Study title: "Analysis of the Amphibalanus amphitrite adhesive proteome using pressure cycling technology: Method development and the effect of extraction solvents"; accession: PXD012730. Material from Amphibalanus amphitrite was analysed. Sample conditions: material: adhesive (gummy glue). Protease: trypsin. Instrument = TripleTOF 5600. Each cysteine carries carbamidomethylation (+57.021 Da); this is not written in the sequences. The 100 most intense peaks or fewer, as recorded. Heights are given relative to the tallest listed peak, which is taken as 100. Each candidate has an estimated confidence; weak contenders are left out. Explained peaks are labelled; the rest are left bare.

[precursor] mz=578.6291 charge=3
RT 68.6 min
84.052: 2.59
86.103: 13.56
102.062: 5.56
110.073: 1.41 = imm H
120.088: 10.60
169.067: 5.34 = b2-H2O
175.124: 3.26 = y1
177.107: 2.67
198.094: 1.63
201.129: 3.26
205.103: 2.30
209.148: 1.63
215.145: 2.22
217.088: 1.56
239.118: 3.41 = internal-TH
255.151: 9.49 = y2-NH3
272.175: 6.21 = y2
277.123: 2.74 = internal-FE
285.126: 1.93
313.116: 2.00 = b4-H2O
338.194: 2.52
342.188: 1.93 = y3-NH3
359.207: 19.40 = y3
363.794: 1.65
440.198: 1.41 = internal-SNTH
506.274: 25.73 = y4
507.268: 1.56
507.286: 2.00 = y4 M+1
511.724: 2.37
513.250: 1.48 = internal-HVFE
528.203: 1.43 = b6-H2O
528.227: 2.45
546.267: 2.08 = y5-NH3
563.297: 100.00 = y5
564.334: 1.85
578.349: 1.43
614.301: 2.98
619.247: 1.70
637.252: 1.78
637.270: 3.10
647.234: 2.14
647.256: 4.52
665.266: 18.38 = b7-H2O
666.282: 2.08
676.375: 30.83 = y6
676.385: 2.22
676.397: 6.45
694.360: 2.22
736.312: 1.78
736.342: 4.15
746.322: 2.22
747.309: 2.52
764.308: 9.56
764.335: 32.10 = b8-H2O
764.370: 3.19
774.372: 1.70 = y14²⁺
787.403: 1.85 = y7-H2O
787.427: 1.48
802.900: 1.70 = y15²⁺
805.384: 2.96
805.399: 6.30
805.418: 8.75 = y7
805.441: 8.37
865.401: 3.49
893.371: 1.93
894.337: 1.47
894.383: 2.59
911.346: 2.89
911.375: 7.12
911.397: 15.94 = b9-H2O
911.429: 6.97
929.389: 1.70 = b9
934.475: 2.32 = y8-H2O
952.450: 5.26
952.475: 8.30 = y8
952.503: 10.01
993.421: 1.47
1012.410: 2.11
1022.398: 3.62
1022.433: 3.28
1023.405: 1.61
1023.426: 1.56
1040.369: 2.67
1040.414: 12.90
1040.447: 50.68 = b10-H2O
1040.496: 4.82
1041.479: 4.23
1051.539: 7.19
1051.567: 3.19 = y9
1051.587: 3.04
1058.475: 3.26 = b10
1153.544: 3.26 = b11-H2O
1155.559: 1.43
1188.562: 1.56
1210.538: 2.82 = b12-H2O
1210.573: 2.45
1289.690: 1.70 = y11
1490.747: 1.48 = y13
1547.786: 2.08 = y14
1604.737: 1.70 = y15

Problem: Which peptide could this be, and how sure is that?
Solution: EGGSNTHVFELGFSPR 99%

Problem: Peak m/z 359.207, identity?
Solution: Assignment for m/z 359.207: y3, i.e. the last 3 residues (SPR), charge 1+.

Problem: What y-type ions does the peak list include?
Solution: y1, y2, y3, y4, y5, y6, y7, y8, y9, y11, y13, y14 and y15.